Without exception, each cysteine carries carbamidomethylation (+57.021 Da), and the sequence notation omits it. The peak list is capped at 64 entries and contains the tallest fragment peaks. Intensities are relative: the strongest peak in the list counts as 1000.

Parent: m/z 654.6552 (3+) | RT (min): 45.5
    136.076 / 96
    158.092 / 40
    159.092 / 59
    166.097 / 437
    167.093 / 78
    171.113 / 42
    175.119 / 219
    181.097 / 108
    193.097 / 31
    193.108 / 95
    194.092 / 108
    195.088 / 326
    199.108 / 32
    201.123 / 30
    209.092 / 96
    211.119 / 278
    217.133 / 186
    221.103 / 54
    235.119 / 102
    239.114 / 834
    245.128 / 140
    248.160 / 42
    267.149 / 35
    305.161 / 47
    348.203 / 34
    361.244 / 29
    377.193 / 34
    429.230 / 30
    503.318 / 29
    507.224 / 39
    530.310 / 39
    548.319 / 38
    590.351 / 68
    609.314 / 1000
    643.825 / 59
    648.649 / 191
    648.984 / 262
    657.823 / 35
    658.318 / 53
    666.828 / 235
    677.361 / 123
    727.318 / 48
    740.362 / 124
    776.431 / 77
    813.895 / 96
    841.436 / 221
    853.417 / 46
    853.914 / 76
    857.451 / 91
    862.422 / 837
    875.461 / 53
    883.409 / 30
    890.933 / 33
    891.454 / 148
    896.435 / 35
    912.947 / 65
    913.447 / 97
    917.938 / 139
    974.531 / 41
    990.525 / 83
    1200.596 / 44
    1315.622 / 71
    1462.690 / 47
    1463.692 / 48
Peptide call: HTPFFN(deam)GYRPQFFFR
P(correct): 99%
Molecular formula: C97H124N24O21 | Monoisotopic mass: 1960.9373 Da | Matched intensity: 68% | Cleavages seen: 8 of 14 | From protein: Elongation factor Tu (tuf, L7VVM9) | Protein positions: 328-342 | Protein's organism: Thermoclostridium stercorarium
Assignments: 136.076 = imm. Y; 158.092 = y1-NH3; 171.113 = internal TP-CO; 175.119 = y1; 181.097 = internal TP-H2O; 199.108 = internal TP; 211.119 = a2; 217.133 = internal PF-CO; 221.103 = b2-H2O; 239.114 = b2; 245.128 = internal PF; 305.161 = y2-NH3; 377.193 = internal GYR; 507.224 = internal PFFN(deam); 609.314 = y9++; 648.649 = precursor-H2O+++; 648.984 = precursor-NH3+++; 658.318 = y10-NH3++; 666.828 = y10++; 727.318 = b6-H2O; 740.362 = y11++; 813.895 = y12++; 841.436 = y6; 853.914 = y13-NH3++; 862.422 = y13++; 912.947 = y14++; 913.447 = y14++ 13C; 1200.596 = y9-NH3; 1315.622 = y10-NH3; 1462.690 = y11-NH3; 1463.692 = y11-NH3 13C

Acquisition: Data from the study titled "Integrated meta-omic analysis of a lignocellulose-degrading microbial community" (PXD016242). Experimental condition: organism: SEM1b microbial consortium (Ruminiclostridium thermocellum, Coprothermobacter proteolyticus, Methanothermobacter thermautotrophicus and others); material: cells from culture; medium: spruce cellulose medium; time: 23 h. The digesting enzyme was trypsin. Recorded with HCD fragmentation (instrument: Q Exactive).